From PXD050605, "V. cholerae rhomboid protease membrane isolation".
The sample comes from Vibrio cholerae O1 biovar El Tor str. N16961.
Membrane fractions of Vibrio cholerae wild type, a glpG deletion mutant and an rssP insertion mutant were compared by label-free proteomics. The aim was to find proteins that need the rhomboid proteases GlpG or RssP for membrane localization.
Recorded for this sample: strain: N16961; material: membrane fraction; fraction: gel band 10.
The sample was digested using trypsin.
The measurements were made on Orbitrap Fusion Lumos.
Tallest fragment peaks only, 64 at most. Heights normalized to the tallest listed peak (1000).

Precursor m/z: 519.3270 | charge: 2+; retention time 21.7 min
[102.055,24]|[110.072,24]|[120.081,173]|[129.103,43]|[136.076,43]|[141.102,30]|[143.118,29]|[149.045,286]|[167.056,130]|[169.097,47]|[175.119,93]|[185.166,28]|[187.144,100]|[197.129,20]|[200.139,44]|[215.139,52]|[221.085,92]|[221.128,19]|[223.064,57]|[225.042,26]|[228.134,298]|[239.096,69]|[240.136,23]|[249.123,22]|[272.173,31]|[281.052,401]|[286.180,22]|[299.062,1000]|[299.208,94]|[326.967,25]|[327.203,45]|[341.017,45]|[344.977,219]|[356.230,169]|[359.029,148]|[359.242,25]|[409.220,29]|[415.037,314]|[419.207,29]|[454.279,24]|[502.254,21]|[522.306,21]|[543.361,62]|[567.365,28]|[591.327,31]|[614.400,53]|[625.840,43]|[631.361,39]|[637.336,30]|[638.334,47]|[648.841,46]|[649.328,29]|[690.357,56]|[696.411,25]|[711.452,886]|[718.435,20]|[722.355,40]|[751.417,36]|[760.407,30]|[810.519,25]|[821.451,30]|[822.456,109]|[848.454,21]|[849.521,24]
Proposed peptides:
1. GGLVPAAILAR | 99%
Modifications: none; Chemical formula: C47H84N14O12; Theoretical neutral mass: 1036.6393 Da; Mass error: +0.1 ppm; Share of listed intensity explained: 30%; Bonds covered: 6 of 10; Residues whose order the peaks leave open: G1-L3, A7-I8, L9-A10
Assignments:
[102.055,24] <?>|[110.072,24] <?>|[120.081,173] <?>|[129.103,43] <?>|[136.076,43] <?>|[141.102,30] <?>|[143.118,29] <?>|[149.045,286] <?>|[167.056,130] <?>|[169.097,47] <?>|[175.119,93] <y1>|[185.166,28] <?>|[187.144,100] <?>|[197.129,20] <?>|[200.139,44] <a3>|[215.139,52] <?>|[221.085,92] <?>|[221.128,19] <?>|[223.064,57] <?>|[225.042,26] <?>|[228.134,298] <b3>|[239.096,69] <?>|[240.136,23] <PAA internal>|[249.123,22] <?>|[272.173,31] <?>|[281.052,401] <?>|[286.180,22] <?>|[299.062,1000] <?>|[299.208,94] <a4>|[326.967,25] <?>|[327.203,45] <b4>|[341.017,45] <?>|[344.977,219] <?>|[356.230,169] <y7^2>|[359.029,148] <?>|[359.242,25] <y3>|[409.220,29] <?>|[415.037,314] <?>|[419.207,29] <?>|[454.279,24] <?>|[502.254,21] <?>|[522.306,21] <?>|[543.361,62] <y5>|[567.365,28] <?>|[591.327,31] <?>|[614.400,53] <y6>|[625.840,43] <?>|[631.361,39] <?>|[637.336,30] <?>|[638.334,47] <?>|[648.841,46] <?>|[649.328,29] <?>|[690.357,56] <?>|[696.411,25] <?>|[711.452,886] <y7>|[718.435,20] <?>|[722.355,40] <?>|[751.417,36] <?>|[760.407,30] <?>|[810.519,25] <y8>|[821.451,30] <?>|[822.456,109] <?>|[848.454,21] <?>|[849.521,24] <?>